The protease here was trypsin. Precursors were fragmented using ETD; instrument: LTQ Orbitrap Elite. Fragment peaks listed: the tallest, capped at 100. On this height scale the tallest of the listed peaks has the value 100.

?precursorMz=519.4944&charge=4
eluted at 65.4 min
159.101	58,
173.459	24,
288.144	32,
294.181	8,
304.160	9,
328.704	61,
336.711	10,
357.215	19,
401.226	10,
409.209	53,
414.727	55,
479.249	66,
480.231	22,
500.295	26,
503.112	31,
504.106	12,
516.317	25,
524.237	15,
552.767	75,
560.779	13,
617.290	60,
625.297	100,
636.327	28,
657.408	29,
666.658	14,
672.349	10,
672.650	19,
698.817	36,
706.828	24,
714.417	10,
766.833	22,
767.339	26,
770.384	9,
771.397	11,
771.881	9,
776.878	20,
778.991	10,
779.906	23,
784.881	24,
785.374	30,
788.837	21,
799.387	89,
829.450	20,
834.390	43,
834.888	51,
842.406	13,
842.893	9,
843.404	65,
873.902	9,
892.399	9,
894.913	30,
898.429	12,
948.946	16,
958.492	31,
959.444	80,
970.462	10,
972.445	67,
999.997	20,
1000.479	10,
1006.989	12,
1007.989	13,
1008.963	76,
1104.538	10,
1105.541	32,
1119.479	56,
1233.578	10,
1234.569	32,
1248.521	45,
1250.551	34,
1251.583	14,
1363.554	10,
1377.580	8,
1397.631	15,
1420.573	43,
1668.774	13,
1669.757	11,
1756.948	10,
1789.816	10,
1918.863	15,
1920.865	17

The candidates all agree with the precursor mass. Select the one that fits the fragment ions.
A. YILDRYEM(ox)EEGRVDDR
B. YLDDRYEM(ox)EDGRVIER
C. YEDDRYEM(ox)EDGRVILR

B; YLDDRYEM(ox)EDGRVIER. Matched c and z ions stand at 3 for A, 27 for B and 2 for C.

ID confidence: 99%
Annotated peaks: {"304.160": "y2", "516.317": "y4", "159.101": "z1", "288.144": "z2", "401.226": "z3", "500.295": "z4", "328.704": "z5^2", "357.215": "z6^2", "414.727": "z7^2", "479.249": "z8^2", "1104.538": "z9", "552.767": "z9^2", "1233.578": "z10", "617.290": "z10^2", "698.817": "z11^2", "776.878": "z12^2", "834.390": "z13^2", "294.181": "c2", "409.209": "c3", "524.237": "c4", "843.404": "c6", "972.445": "c7", "1119.479": "c8", "1248.521": "c9", "1363.554": "c10", "1420.573": "c11", "788.837": "c12^2", "894.913": "c14^2", "959.444": "c15^2", "657.408": "z5+1", "829.450": "z7+1", "958.492": "z8+1", "1105.541": "z9+1", "1234.569": "z10+1", "1668.774": "z13+1", "834.888": "z13^2 M+1"}